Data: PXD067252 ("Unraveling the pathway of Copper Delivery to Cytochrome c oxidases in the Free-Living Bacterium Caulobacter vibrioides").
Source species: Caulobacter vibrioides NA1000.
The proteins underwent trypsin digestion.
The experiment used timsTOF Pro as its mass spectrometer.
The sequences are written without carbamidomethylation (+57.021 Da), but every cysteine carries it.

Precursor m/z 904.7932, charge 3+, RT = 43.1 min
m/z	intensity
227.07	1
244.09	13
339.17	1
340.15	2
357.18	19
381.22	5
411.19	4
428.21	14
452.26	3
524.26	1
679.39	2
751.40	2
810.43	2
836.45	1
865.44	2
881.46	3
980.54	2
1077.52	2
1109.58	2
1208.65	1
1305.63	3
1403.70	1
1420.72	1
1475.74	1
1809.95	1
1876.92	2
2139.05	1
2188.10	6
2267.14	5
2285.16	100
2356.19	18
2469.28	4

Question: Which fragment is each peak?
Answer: 381.22 -> y3, 452.26 -> y4, 679.39 -> y6, 810.43 -> y7, 881.46 -> y8, 980.54 -> y9, 1109.58 -> y10, 1208.65 -> y11, 1420.72 -> y13, 1876.92 -> y17, 2188.10 -> y20, 2285.16 -> y21, 2356.19 -> y22, 2469.28 -> y23, 244.09 -> b2, 357.18 -> b3, 428.21 -> b4, 836.45 -> b8, 1403.70 -> y13-NH3, 2267.14 -> y21-H2O, 227.07 -> b2-NH3, 339.17 -> b3-H2O, 340.15 -> b3-NH3, 411.19 -> b4-NH3

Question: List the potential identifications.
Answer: DQIAPPTINLDNPDVEVAMNLAPHK
Probability: 99%
Lower-ranked matches: none in contention